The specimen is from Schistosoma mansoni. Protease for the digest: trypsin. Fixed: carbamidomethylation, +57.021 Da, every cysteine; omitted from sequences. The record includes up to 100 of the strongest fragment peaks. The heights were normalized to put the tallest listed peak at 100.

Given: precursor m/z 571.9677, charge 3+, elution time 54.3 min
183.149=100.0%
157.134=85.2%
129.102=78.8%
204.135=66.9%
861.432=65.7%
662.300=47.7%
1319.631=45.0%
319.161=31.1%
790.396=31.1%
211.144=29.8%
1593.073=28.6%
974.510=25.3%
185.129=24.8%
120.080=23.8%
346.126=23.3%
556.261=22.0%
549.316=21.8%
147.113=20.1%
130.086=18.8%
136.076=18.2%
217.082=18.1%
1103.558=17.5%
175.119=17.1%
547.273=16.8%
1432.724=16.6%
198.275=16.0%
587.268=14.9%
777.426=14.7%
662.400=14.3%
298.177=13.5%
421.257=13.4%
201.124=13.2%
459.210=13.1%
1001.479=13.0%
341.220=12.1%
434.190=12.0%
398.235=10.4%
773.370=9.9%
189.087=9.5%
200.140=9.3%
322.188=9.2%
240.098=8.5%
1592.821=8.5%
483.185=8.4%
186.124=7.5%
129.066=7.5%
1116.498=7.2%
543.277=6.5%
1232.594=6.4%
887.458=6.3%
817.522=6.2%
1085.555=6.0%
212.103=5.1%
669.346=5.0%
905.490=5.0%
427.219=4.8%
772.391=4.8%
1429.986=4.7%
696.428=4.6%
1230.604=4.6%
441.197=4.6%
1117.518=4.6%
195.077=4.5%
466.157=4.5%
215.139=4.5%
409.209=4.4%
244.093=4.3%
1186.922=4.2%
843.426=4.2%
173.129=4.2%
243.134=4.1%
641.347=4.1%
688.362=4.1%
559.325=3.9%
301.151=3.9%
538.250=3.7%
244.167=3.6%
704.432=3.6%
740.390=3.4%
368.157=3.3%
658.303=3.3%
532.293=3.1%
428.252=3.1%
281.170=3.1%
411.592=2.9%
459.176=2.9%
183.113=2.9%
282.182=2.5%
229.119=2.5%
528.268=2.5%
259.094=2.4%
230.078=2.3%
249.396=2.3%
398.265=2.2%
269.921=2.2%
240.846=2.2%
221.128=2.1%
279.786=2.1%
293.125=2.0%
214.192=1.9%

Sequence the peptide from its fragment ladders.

The precursor ion (m/z 571.9677, charge 3+) has a neutral mass of 1712.881 Da.

y series read C-terminus first; origin at water plus a proton (19.018):
y1 147.113: +128.095 = K
y2 204.135: +57.022 = G
y3 319.161: +115.026 = D
y4 434.190: +115.029 = D
y5 547.273: +113.083 = L/I
y6 662.300: +115.027 = D
y7 790.396: +128.096 = K
y8 861.432: +71.036 = A
y9 974.510: +113.078 = L/I
y10 1103.558: +129.048 = E
y11 1232.594: +129.036 = E
y12 1319.631: +87.037 = S
y13 1432.724: +113.093 = L/I
Between the last y ion and the whole peptide (MH+): 281.16 = an open gap

The b series is read from the N-terminus and starts from a proton (1.007):
b2 185.129: +184.122 = a gap that could be A + L/I
b3 282.182: +97.053 = P
b? 740.390: +458.208 = an open gap

Partial sequence: <gap 184.122>PLSEELAKDLDDGK. Each L may be isoleucine.

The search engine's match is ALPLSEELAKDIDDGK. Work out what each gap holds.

184.122 Da is AL, whose residues add up to 184.121.
Peptide mass: 1712.883 Da (calculated).

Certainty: near certain, 99%
Peak labels: {"147.113": "y1", "204.135": "y2", "319.161": "y3", "434.190": "y4", "547.273": "y5", "662.300": "y6", "790.396": "y7", "861.432": "y8", "974.510": "y9", "1103.558": "y10", "1232.594": "y11", "1319.631": "y12", "1432.724": "y13", "185.129": "b2", "282.182": "b3", "740.390": "b7", "129.102": "y1-H2O", "130.086": "y1-NH3", "186.124": "y2-H2O", "301.151": "y3-H2O", "772.391": "y7-H2O", "773.370": "y7-NH3", "843.426": "y8-H2O", "1085.555": "y10-H2O", "543.277": "y10-H2O++", "157.134": "a2", "173.129": "LS-CO internal", "183.113": "LS-H2O internal", "183.149": "LP-CO internal", "189.087": "SE-CO internal", "200.140": "AK internal", "201.124": "LS internal", "211.144": "LP internal", "215.139": "EL-CO internal", "217.082": "SE internal", "229.119": "DI internal", "243.134": "EL internal", "259.094": "EE internal", "298.177": "PLS internal", "346.126": "SEE internal", "427.219": "PLSE internal", "428.252": "LAKD internal", "459.176": "DIDD internal", "459.210": "LSEE internal", "556.261": "PLSEE internal", "669.346": "PLSEEL internal"}